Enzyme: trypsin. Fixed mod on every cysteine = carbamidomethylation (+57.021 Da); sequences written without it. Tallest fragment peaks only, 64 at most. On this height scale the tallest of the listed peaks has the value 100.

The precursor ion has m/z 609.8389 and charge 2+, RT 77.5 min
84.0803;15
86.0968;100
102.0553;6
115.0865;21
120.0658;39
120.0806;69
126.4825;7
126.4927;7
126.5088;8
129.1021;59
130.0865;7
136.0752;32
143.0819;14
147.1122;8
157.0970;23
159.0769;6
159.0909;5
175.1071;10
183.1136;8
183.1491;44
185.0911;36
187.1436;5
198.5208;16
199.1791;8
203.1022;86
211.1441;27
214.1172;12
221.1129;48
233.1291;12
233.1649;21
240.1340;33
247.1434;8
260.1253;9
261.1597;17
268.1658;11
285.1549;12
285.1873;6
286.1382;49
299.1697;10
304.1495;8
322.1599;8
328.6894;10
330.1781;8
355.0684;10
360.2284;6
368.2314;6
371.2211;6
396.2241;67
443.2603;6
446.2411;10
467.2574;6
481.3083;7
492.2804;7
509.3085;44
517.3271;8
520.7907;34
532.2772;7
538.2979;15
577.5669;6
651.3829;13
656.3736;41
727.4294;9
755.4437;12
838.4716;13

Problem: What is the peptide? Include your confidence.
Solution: AAPLGQIFVTTT
Confidence in the match: firm, 99%
Lower-ranked matches: nothing close

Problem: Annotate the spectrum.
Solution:
y(1)	120.0658
y(2)	221.1129
y(3)	322.1599
b(2)	143.0819
b(3)	240.1340
b(6)	538.2979
b(7)	651.3829
y(1)-H2O	102.0553
y(2)-H2O	203.1022
y(3)-H2O	304.1495
a(2)	115.0865
int PLG	268.1658
int LGQ	299.1697
int IFV	360.2284
int PLGQ	396.2241
int GQIF	446.2411
int PLGQI	509.3085
int PLGQIF	656.3736
imm. L/I	86.0968
imm. F	120.0806

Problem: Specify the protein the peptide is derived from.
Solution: Adenosylhomocysteinase (SMACR_03032, A0A8S8ZTV9), residues 268 to 279.

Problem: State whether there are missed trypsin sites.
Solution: None were missed.